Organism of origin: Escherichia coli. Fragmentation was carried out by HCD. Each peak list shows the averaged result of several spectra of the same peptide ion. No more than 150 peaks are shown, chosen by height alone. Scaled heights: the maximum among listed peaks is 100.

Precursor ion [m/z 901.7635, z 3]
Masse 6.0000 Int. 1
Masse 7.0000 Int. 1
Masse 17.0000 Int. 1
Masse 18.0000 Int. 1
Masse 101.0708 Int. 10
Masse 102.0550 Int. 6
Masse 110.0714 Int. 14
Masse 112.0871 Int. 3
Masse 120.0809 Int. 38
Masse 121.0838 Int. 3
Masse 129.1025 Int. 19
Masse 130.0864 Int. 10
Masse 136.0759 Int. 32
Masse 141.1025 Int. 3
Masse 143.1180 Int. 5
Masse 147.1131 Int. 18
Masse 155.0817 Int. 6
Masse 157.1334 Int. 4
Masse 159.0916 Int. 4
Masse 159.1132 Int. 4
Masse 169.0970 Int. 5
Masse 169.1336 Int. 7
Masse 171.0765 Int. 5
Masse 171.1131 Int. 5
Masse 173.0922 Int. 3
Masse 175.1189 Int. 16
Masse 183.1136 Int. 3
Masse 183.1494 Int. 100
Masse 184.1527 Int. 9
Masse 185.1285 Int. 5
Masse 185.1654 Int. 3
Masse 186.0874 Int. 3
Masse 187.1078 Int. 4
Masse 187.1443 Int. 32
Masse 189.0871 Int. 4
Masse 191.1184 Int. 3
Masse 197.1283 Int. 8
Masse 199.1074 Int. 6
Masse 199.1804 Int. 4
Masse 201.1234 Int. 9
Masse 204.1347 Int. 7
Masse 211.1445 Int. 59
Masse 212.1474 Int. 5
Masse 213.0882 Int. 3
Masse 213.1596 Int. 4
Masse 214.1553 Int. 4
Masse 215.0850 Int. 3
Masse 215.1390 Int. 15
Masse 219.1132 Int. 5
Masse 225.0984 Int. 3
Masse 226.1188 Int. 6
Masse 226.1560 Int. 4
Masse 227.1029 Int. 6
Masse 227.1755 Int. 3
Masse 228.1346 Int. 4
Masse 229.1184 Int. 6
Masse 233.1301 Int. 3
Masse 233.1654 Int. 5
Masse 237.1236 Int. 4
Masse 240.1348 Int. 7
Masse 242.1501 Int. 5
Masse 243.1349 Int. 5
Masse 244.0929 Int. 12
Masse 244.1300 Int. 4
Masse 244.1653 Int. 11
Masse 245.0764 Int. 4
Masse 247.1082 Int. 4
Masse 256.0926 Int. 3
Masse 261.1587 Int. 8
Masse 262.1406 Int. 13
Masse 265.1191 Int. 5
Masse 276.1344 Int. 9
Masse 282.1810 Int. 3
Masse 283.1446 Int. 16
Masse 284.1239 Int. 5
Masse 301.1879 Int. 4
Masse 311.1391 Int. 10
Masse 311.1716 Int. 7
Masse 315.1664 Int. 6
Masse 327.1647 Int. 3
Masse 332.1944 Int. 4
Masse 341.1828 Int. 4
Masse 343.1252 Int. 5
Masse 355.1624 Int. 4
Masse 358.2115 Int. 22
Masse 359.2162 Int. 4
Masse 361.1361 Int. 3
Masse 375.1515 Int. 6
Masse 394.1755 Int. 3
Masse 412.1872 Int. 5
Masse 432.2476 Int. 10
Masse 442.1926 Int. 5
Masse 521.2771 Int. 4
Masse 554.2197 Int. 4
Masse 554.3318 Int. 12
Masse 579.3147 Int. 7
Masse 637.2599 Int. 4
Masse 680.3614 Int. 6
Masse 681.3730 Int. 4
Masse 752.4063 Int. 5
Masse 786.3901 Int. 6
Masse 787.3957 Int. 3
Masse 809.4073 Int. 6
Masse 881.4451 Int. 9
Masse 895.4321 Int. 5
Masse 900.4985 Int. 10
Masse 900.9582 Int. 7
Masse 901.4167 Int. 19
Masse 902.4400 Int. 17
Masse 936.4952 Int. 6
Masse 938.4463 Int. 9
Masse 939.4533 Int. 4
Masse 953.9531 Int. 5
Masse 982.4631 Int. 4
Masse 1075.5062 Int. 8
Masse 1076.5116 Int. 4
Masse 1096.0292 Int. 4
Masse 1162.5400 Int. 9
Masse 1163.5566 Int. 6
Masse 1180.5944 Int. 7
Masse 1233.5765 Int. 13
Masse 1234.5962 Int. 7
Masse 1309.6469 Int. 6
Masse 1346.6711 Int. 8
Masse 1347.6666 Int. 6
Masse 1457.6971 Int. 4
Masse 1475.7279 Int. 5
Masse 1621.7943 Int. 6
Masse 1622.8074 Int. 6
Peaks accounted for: 183.1494 a2, 211.1445 b2, 120.0809 imm(F), 136.0759 imm(Y), 358.2115 b3, 129.1025 y1-H2O, 147.1131 y1, 283.1446 FY-CO internal, 110.0714 imm(H), 262.1406 y2, 101.0708 imm(Q), 130.0864 y1-NH3, 311.1391 FY internal, 432.2476 y4, 276.1344 FQ internal, 184.1527 a2 iso1, 201.1234 LD-CO internal, 261.1587 IF internal, 579.3147 y5, 680.3614 y6, 229.1184 LD internal, 102.0550 imm(E), 375.1515 TSAD internal, 953.9531 y17-NH3^2, 185.1285 IA internal, 233.1654 IF-CO internal, 169.0970 SV-H2O internal, 895.4321 b8, 171.0765 TS-H2O internal, 265.1191 YT internal, 212.1474 b2 iso1, 171.1131 GL internal, 412.1872 FYT internal, 143.1180 GL-CO internal, 242.1501 QI internal, 189.0871 TS internal, 237.1236 YT-CO internal, 359.2162 b3 iso1, 247.1082 YT-H2O internal, 157.1334 IA-CO internal, 187.1078 SV internal, 681.3730 y6 iso1, 159.1132 SV-CO internal, 1457.6971 y13-H2O, 521.2771 b4, 982.4631 b9, 244.1300 y2-H2O, 214.1553 QI-CO internal, 394.1755 FYT-H2O internal, 361.1361 SADS internal, 121.0838 imm(F) iso1
Candidate: PIFYTSADSVFQIAC[Carbamidomethyl]HEGTFGLDK
ID confidence: confident, 99%
Mods: carbamidomethylation on C15
Chemical formula: C123H179N29O38S
Monoisotopic mass: 2702.2687 Da
Explained intensity: 54%
Cleavages seen: 10 of 23